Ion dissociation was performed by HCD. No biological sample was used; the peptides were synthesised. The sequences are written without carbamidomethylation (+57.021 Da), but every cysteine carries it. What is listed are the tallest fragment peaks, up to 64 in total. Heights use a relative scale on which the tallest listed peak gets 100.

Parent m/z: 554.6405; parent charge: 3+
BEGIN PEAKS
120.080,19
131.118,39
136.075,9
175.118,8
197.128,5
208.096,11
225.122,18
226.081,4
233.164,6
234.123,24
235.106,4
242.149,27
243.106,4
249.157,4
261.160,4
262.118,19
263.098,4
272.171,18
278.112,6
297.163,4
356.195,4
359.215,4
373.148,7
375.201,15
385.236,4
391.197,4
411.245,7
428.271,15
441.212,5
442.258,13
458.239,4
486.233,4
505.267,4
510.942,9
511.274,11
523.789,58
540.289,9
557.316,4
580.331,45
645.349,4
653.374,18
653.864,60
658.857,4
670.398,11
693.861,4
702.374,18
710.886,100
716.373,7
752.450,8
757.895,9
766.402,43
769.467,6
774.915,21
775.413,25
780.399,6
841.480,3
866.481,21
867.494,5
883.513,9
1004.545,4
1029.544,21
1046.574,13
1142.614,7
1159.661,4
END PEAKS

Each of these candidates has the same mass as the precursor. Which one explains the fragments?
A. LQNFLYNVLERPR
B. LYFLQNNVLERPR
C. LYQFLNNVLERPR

It's A: LQNFLYNVLERPR. Matched ions (b and y): 18 for A, 10 for B and 10 for C.

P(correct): 0.99
Fragment ions: 175.118 y1+ | 272.171 y2+ | 428.271 y3+ | 557.316 y4+ | 670.398 y5+ | 769.467 y6+ | 385.236 y6++ | 883.513 y7+ | 442.258 y7++ | 1046.574 y8+ | 523.789 y8++ | 1159.661 y9+ | 580.331 y9++ | 653.864 y10++ | 710.886 y11++ | 774.915 y12++ | 242.149 b2+ | 356.195 b3+ | 411.245 y3-NH3+ | 540.289 y4-NH3+ | 653.374 y5-NH3+ | 866.481 y7-NH3+ | 1029.544 y8-NH3+ | 645.349 y10-NH3++ | 702.374 y11-NH3++ | 766.402 y12-NH3++ | 225.122 b2-NH3+ | 486.233 b4-NH3+ | 233.164 FL-CO internal | 234.123 NF-CO internal | 243.106 QN internal | 261.160 FL internal | 262.118 NF internal | 278.112 YN internal | 375.201 NFL internal | 391.197 LYN internal | 120.080 Imm-F | 136.075 Imm-Y | 775.413 y12++ iso1